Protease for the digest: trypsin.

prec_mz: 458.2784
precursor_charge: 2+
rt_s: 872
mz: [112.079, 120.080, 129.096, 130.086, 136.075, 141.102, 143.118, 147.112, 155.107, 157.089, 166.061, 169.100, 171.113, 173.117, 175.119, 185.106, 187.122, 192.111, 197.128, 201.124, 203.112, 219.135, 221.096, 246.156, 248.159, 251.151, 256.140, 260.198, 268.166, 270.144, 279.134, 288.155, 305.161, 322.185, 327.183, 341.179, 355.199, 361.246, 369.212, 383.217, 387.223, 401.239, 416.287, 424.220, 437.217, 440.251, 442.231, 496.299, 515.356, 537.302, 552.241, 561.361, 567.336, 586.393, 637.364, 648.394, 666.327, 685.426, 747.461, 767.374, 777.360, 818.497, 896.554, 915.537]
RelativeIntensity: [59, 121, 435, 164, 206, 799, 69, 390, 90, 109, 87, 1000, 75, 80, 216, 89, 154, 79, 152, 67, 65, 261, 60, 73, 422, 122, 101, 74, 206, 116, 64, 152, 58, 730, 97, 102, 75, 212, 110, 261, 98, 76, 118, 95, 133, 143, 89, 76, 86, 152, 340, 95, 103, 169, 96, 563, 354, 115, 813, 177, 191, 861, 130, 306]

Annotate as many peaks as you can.
- 147.112: y1
- 260.198: y2
- 648.394: y6
- 747.461: y7
- 818.497: y8
- 169.100: b2
- 268.166: b3
- 369.212: b4
- 130.086: y1-NH3
- 401.239: y8-NH3++
- 141.102: a2
- 270.144: internal VTS-H2O
- 288.155: internal VTS

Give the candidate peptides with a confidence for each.
  PAVTSTVLK (0.95)

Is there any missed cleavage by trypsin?
Missed sites: 0.